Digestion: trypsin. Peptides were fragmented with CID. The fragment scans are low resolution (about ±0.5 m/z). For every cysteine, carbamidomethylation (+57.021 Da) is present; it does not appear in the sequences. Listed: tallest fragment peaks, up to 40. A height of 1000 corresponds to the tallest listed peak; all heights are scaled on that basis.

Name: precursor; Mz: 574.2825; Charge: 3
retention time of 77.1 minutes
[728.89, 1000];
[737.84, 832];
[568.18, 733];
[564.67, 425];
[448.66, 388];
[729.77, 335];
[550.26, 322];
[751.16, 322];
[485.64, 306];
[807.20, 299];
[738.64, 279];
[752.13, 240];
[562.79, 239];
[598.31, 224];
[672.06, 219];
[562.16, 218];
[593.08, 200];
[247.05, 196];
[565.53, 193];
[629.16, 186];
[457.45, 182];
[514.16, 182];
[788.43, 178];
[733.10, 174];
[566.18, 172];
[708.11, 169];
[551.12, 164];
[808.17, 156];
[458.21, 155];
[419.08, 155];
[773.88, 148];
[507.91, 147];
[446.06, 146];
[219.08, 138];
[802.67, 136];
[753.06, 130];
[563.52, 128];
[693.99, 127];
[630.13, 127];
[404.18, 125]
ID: VFNFAEVYGTFDGVR
Match confidence: 99%
Close rivals: none
Mods: none
Formula: C81H113N19O23
Monoisotopic mass: 1719.8257 Da
Bond coverage: 9 of 14
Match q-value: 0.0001
Observed mass: 1719.826 Da
Order taken from the database: V1-F2, N3-F4, A5-E6, D12-V14
What each peak is:
mz,ion
219.08,a2
247.05,b2
404.18,b7^2+
446.06,y4
457.45,y8^2+
485.64,b8^2+
507.91,b4
514.16,b9^2+
562.16,b5-NH3
564.67,b10^2+
568.18,precursor-H2O^3+
593.08,y5
629.16,b11-H2O^2+
693.99,y6
708.11,b6
737.84,y13^2+
751.16,y7
773.88,b14^2+
807.20,b7
808.17,b7 iso1